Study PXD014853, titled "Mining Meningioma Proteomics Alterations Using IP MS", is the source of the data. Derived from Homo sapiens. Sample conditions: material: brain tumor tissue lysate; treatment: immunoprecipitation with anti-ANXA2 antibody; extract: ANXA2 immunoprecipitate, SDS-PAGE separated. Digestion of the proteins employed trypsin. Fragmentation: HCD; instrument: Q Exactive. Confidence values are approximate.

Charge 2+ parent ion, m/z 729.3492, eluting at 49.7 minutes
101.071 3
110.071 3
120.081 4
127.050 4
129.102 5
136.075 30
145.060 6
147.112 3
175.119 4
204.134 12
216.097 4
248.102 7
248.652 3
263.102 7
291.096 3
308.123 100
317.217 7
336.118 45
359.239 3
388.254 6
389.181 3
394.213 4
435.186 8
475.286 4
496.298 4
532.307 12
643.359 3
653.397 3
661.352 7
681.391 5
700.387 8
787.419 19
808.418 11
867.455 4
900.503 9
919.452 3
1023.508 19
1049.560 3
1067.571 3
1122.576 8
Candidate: [Carbamidomethyl]-DYVSQFEGSALGK (50%) or D[Carbamidomethyl]YVSQFEGSALGK (20%) or other (30%)
Precursor neutral mass: 1456.684 Da
Peak annotations, assuming the first: 101.071 imm(Q), 120.081 imm(F), 129.102 y1-18, 136.075 imm(Y), 145.060 a1, 147.112 y1, 204.134 y2, 216.097 internal-SQ, 308.123 a2, 317.217 y3, 336.118 b2, 388.254 y4, 435.186 b3, 475.286 y5, 532.307 y6, 661.352 y7, 808.418 y8, 919.452 y9-17, 1023.508 y10, 1122.576 y11